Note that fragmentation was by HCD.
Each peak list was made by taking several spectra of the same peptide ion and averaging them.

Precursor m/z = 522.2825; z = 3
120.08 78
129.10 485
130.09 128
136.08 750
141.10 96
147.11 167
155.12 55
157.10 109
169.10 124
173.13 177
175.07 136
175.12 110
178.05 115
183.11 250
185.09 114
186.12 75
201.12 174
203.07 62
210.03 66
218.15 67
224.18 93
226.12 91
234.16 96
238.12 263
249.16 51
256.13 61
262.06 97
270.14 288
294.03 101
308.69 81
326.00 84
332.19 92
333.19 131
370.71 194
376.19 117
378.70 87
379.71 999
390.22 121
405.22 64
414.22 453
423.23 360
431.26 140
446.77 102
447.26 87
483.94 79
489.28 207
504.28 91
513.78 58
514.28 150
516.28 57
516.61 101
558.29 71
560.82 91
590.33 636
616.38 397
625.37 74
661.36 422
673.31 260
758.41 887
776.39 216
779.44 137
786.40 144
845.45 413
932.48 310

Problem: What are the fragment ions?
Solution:
* 147.11 = y1 +K
* 218.15 = y2 +A
* 332.19 = y3 +N
* 431.26 = y4 +V
* 616.38 = y6 +GK
* 308.69 = y6++
* 779.44 = y7 +Y
* 390.22 = y7++
* 446.77 = y8++ +L
* 504.28 = y9++ +D
* 560.82 = y10++ +L
* 483.94 = y13+++ +SNK
* 203.07 = b2 +DS
* 558.29 = b5 +NKL
* 673.31 = b6 +D
* 786.40 = b7 +L
* 129.10 = y1-H2O
* 130.09 = y1-NH3
* 201.12 = y2-NH3
* 175.07 = a2
* 758.41 = a7
* 516.28 = precursor-H2O+++
* 516.61 = precursor-NH3+++
* 136.08 = Y immonium
* 447.26 = y8++ 13C

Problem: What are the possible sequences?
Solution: DSNKLDLYGKVNAK
Reliability: very high, 99%